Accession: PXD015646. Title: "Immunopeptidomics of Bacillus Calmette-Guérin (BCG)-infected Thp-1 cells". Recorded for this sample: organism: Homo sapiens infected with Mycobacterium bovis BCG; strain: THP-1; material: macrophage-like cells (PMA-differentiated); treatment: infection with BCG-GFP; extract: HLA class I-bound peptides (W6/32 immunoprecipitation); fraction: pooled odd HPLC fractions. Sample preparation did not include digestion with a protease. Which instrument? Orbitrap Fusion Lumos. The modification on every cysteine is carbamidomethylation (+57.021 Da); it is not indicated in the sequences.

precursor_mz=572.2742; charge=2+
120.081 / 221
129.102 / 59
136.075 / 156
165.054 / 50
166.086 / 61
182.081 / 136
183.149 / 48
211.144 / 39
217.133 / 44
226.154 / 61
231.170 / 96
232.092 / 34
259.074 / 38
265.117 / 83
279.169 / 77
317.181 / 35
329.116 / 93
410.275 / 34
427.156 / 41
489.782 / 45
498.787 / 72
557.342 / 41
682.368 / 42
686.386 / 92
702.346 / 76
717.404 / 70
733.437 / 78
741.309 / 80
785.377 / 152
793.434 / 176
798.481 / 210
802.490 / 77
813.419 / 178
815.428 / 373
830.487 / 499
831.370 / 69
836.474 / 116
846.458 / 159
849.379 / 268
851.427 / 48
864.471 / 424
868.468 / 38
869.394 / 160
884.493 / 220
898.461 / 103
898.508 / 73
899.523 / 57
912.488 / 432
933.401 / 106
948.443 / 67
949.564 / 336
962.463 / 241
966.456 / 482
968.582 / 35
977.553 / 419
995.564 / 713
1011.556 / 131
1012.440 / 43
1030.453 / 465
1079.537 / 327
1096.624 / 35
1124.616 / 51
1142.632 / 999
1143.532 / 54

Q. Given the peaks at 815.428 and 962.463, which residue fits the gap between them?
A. The spacing of 147.035 matches methionine (M) with oxidation, whose residue mass is 147.035.

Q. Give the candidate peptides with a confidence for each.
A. LPKAFEEM[Oxidation]Y
Assignment confidence: high
Other possibilities: nothing close

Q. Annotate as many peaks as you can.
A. imm(F) at 120.081, imm(Y) at 136.075, y1 at 182.081, a2 at 183.149, b2 at 211.144, y2-CH4SO at 265.117, y2 at 329.116, b4 at 410.275, b5 at 557.342, b6 at 686.386, internal PKAFEE at 702.346, y6-CH4SO at 741.309, b7 at 815.428, b8-CH4SO at 898.461, y7 at 933.401, b8 at 962.463, y8-CH4SO at 966.456, y8-H2O at 1012.440, y8 at 1030.453, parent at 1143.532
Probably co-isolated: FPYRTKALF (2+, m/z 571.82): y1 at 166.086, y2 at 279.169, b6 at 793.434, b7 at 864.471, y7 at 898.508, b8 at 977.553, y8 at 995.564